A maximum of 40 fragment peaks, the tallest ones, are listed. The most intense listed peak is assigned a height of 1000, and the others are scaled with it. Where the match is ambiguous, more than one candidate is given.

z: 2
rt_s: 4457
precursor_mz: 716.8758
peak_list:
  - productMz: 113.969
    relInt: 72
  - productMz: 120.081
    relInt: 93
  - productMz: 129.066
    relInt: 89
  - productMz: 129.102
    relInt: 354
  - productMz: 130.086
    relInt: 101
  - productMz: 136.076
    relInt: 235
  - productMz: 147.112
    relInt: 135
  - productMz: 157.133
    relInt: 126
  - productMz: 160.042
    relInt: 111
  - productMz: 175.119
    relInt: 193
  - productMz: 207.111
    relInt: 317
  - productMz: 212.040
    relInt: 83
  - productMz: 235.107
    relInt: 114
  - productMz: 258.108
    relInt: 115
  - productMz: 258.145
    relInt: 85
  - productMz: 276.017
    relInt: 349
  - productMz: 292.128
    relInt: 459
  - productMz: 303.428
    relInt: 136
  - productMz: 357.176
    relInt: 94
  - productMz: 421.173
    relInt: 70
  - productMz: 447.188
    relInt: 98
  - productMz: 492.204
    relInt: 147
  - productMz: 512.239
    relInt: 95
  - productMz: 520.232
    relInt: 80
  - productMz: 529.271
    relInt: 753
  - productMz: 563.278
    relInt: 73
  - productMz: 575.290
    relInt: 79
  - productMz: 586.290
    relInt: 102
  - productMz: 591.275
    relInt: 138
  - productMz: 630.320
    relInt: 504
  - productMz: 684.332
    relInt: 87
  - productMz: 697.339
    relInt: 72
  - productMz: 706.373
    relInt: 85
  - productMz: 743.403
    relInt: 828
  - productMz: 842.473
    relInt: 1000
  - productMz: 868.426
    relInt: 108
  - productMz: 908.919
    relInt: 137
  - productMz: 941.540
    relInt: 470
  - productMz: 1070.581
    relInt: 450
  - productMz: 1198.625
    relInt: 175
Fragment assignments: 175.119 is y_1 +R | 529.271 is y_5 | 630.320 is y_6 +T | 743.403 is y_7 +L | 842.473 is y_8 +V | 941.540 is y_9 +V | 1070.581 is y_10 +E | 235.107 is b_2 +AY | 292.128 is b_3 +G | 492.204 is b_5 +AE | 591.275 is b_6 +V | 207.111 is a_2 | 563.278 is a_6 | 129.066 is internal-GA | 258.108 is internal-GAE | 357.176 is internal-GAEV | 421.173 is internal-YGAE | 136.076 is imm. Y
First choice: AYGAEVVLTPGAER, probability 0.99
Modified residues: none
Theoretical neutral mass: 1431.7358 Da
Explained intensity: 69%
Cleavages seen: 9 of 13
Precursor neutral mass: 1431.737 Da
Stretches of unproven order: A1-Y2, P10-E13

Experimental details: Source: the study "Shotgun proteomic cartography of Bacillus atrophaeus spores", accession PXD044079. Organism of origin: Bacillus atrophaeus ATCC 9372. Sample details: strain: ATCC 9372; material: spores; extract: SDS-PAGE single band, trypsin digest. Enzymatic digestion was performed using trypsin. Recorded on Q Exactive HF.